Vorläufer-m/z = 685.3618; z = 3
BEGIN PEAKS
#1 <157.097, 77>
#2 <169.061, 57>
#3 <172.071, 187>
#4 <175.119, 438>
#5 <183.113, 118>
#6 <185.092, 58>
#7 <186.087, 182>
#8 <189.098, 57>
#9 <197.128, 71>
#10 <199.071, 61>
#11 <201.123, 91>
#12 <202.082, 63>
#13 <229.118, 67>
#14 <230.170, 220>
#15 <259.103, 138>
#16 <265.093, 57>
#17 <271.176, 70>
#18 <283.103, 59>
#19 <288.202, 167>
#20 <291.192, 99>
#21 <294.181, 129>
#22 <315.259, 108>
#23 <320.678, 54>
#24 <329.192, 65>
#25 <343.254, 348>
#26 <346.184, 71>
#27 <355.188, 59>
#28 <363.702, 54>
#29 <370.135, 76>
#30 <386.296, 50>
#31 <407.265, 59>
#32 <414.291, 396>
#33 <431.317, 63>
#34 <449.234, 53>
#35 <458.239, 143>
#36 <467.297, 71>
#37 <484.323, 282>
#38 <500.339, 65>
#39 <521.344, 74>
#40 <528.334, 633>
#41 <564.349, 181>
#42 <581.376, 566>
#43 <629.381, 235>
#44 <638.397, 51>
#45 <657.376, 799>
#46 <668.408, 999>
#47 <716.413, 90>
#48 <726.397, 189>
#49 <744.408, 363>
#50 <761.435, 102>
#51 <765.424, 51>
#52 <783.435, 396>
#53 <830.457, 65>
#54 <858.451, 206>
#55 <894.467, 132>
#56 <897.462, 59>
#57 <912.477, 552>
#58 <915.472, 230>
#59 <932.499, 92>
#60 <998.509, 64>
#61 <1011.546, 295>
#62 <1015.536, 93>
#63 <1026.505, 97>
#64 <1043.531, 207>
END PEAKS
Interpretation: [TMT6plex]-LANESNGQVEDSPPVIR
Match confidence: 0.99
Matched intensity: 87%; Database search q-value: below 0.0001; Observed mass: 2053.064 Da; Order not shown by the fragments: P14-V15
Identified fragments: int SP-CO = 157.10; int NG = 172.07; y1 = 175.12; int SP = 185.09; int AN = 186.09; int PV = 197.13; int VE-CO = 201.12; int SN = 202.08; int VE = 229.12; whole tag = 230.17; int SNG = 259.10; y2-NH3 = 271.18; y2 = 288.20; y5++ = 291.19; int PPV = 294.18; a1 = 315.26; b1 = 343.25; a2 = 386.30; int PPVI = 407.27; b2 = 414.29; y4-NH3 = 467.30; y4 = 484.32; a3 = 500.34; b3 = 528.33; y5-NH3 = 564.35; y5 = 581.38; a4 = 629.38; b4 = 657.38; y6 = 668.41; a5 = 716.41; b5-H2O = 726.40; b5 = 744.41; y7-H2O = 765.42; y7 = 783.44; a6 = 830.46; b6 = 858.45; y8-H2O = 894.47; b7-H2O = 897.46; y8 = 912.48; b7 = 915.47; y9 = 1011.55; a8 = 1015.54; b8-NH3 = 1026.51; b8 = 1043.53

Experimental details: The sample was prepared from Drosophila melanogaster. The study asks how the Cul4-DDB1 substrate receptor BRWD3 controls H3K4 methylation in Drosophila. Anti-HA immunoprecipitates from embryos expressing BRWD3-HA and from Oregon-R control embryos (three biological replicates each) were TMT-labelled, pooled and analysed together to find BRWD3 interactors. Conditions of this sample: material: embryos; time: 18-24 h after egg laying; extract: anti-HA immunoprecipitation; mixed conditions: BRWD3-HA IP and Oregon-R control IP, 3 replicates each. Protease: trypsin. The fragmentation method was HCD, and the measurements were made on Orbitrap Fusion.